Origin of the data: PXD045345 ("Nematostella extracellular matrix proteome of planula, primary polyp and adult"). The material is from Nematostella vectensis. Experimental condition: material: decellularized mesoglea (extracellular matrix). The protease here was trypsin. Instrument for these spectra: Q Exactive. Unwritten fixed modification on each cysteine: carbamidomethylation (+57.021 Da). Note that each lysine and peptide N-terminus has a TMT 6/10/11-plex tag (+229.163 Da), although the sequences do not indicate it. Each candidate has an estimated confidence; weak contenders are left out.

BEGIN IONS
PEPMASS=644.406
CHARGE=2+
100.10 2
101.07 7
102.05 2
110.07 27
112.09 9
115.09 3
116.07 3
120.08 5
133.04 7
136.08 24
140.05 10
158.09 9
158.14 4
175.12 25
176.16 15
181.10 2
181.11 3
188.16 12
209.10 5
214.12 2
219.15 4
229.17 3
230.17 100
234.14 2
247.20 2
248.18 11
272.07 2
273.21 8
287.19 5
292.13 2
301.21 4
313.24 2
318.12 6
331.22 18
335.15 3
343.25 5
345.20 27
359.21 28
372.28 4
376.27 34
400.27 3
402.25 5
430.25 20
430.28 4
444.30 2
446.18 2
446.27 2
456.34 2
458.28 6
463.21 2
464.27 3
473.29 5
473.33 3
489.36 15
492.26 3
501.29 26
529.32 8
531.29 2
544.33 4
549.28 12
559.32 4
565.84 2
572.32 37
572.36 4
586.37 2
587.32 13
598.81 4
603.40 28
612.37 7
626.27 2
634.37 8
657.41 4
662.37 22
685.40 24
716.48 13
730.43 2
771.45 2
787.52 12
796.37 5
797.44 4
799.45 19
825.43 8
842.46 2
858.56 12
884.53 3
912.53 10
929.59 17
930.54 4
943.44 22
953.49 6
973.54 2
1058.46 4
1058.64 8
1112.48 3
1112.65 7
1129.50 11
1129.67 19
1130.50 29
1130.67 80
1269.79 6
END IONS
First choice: EAAAINLK
Estimated confidence: almost certain, 99%
Matched intensity: 42% | Protein: Phosphatase PP2A regulatory subunit A/Splicing factor 3B subunit 1-like HEAT repeat domain-containing protein (NEMVEDRAFT_v1g237453, A7SRI7) | Protein positions: 460-467 | Protein's organism: Nematostella vectensis | Measured neutral mass: 1286.797 Da | Residues the ladder does not order: none
Peaks accounted for: {"cleaved tag": 230.17, "b4": 572.32, "y1": 376.27, "y3": 603.40, "b1": 359.21, "b3": 501.29, "b5": 685.40, "b2": 430.25, "b6": 799.45, "a1": 331.22, "y7": 929.59, "y2": 489.36, "y4": 716.48, "y6": 858.56, "y5": 787.52, "b7": 912.53, "a2": 402.25, "a3": 473.29, "a5": 657.41, "a4": 544.33, "a7": 884.53, "imm. E": 102.05, "y3-NH3": 586.37, "a6": 771.45, "int AAA": 214.12}